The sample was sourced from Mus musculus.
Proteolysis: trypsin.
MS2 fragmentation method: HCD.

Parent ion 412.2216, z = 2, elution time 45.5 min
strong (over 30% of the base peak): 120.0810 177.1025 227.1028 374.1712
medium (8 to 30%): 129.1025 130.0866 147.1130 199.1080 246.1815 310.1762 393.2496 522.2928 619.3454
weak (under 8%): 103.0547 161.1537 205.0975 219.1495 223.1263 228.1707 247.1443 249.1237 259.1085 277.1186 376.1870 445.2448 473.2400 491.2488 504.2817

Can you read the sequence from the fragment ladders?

The precursor has m/z 412.2216 and charge 2+, which gives a neutral mass of 822.429 Da.

y ions: C-terminus first, starting mass water plus a proton (19.018):
y1 147.1130: +128.0952 = K
y2 246.1815: +99.0685 = V
y3 393.2496: +147.0681 = F
y4 522.2928: +129.0432 = E
y5 619.3454: +97.0526 = P
How far from the last y ion to MH+? 204.09 = tentatively F + G, order unknown

The steps fix (204.09 Da)PEFVK, where a mass stands for residues that they leave open.

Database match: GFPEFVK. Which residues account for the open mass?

204.09 Da is GF, whose residues add up to 204.090.
The peptide's calculated mass is 822.428 Da.

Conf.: firm, 99%
Fragment matches: 120.08: imm(F); 129.10: y1-H2O+; 130.09: y1-NH3+; 147.11: y1+; 177.10: a2+; 199.11: internal PE-CO; 205.10: b2+; 219.15: internal FV-CO; 227.10: internal PE; 228.17: y2-H2O+; 246.18: y2+; 247.14: internal FV; 249.12: internal EF-CO; 259.11: internal EF-H2O; 277.12: internal EF; 310.18: y5++; 374.17: internal FPE; 376.19: internal EFV; 393.25: y3+; 473.24: internal PEFV; 504.28: y4-H2O+; 522.29: y4+; 619.35: y5+